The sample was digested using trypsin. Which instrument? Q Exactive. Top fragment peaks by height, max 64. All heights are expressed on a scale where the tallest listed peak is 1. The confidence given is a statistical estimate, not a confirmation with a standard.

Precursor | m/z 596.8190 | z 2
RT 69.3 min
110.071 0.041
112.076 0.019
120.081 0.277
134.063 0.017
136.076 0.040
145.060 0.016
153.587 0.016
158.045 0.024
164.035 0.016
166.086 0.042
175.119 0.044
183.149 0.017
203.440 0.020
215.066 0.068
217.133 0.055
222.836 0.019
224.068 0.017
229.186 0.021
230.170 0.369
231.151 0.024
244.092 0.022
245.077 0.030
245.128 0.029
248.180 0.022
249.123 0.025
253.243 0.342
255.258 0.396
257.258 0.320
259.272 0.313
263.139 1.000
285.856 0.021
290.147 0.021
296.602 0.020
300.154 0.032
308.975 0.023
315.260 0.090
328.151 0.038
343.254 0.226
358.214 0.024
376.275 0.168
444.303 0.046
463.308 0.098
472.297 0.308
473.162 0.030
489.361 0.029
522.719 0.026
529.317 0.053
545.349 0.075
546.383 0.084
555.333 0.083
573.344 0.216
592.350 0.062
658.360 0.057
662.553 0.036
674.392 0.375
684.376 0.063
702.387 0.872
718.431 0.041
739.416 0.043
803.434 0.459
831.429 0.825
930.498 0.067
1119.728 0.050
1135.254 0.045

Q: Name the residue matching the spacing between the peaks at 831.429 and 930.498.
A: Delta = 99.069; match: valine (V) (residue mass 99.068).

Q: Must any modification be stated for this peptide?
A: Yes, a TMT 6/10/11-plex tag on the N-terminus.

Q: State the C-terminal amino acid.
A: F = phenylalanine.

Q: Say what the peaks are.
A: 166.086: y1 +F | 263.139: y2 +P | 343.254: b1 +[+229.1629]-L | 472.297: b2 +E | 573.344: b3 +T | 702.387: b4 +E | 831.429: b5 +E | 930.498: b6 +V | 245.128: y2-18 | 555.333: b3-18 | 684.376: b4-18 | 315.260: a1 | 444.303: a2 | 545.349: a3 | 674.392: a4 | 803.434: a5 | 120.081: imm(F) | 230.170: whole tag

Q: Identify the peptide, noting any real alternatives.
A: [+229.1629]-LETEEVPF
Conf.: confident

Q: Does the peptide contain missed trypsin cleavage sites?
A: There are none.

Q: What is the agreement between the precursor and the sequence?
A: theoretical_mz=596.8186; error=+0.7 ppm.

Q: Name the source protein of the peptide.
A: Chorismate synthase (KIW84_064972, A0A9D5A8Z2, Pisum sativum), residues 428 to 435.